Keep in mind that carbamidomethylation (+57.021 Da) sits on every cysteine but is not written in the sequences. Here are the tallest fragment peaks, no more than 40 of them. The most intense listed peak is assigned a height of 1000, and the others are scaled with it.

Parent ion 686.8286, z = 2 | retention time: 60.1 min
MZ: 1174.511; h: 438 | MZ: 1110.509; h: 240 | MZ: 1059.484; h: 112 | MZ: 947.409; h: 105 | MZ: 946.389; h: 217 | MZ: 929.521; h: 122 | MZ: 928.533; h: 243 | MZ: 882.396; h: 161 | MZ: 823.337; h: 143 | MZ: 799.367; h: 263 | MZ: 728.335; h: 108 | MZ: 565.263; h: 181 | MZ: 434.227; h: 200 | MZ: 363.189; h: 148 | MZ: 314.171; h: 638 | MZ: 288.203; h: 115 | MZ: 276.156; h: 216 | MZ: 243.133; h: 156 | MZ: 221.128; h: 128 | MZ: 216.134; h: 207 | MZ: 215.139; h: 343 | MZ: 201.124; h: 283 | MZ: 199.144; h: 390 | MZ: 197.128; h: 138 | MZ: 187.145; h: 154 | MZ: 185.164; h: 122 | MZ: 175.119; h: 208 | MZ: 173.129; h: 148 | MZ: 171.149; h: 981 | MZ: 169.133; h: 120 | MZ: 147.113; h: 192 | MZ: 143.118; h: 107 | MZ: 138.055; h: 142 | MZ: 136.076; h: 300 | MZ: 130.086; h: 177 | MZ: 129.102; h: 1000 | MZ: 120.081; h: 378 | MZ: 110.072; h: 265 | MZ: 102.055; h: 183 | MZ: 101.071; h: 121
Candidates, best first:
  VVDLM(+15.99)AYMASKE (prob. 0.99)
PTMs: oxidation on M5
Mass error: +0.9 ppm
Bonds covered: 8 of 11
Measured neutral mass: 1371.643 Da
Order not fixed by the main ion series: L4-M5, K11-E12
Ion assignments: 171.149 = a2 | 314.171 = b3 | 1174.511 = y10 | 199.144 = b2 | 136.076 = immonium Y | 799.367 = y7 | 1110.509 = y10-CH4SO | 276.156 = y2 | 216.134 = int(SK) | 434.227 = y4 | 102.055 = immonium E | 565.263 = y5 | 363.189 = y3 | 1059.484 = y9 | 728.335 = y6

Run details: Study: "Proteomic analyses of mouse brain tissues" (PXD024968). Origin (species): Mus musculus. The protein sample was treated with trypsin for digestion. Acquisition details: instrument Q Exactive HF, fragmentation HCD.